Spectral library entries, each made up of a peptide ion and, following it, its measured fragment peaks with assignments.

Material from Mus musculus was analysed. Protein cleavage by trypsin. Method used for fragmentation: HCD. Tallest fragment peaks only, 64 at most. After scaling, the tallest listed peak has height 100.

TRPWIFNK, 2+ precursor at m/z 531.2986
120.081	29	immonium F
129.102	60	y1-H2O
130.086	11	y1-NH3
147.113	15	y1
157.133	29	?
173.437	100	?
185.165	28	?
226.118	17	?
241.129	27	b2-NH3
258.156	14	b2
261.158	15	y2
284.141	18	?
321.175	46	?
541.287	44	b4
544.287	31	?
613.319	13	?
626.377	58	a5
641.344	86	?
654.370	58	b5
757.419	28	?
773.445	45	a6
801.443	40	b6
811.741	15	?
821.429	18	?
831.396	20	?
832.401	23	?
915.491	32	b7
916.481	40	?
Reliability: near certain, 99%

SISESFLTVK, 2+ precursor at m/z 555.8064
120.081	7	immonium F
123.668	3	?
128.108	3	?
129.102	8	y1-H2O
130.087	5	y1-NH3
141.066	6	?
147.113	12	y1
156.935	3	?
159.076	42	?
159.092	10	?
173.129	100	a2
173.146	4	?
173.438	42	?
178.053	3	?
187.071	24	?
197.128	5	?
199.180	3	?
201.087	6	?
201.123	15	b2
217.081	4	int(SE)
236.652	3	?
246.180	6	y2
254.151	4	?
262.116	4	?
276.156	7	?
316.113	14	?
347.230	11	y3
369.156	5	?
373.173	6	?
387.158	4	?
390.199	20	?
431.229	5	?
433.172	5	?
460.312	8	y4
499.330	6	?
520.241	5	?
537.267	24	?
544.323	7	?
694.418	15	y6
707.317	4	?
723.349	25	?
746.372	6	b7-H2O
794.389	19	?
795.375	17	?
823.462	5	y7
892.483	7	y8-H2O
910.492	63	y8
923.423	7	?
924.424	8	?
Reliability: near certain, 99%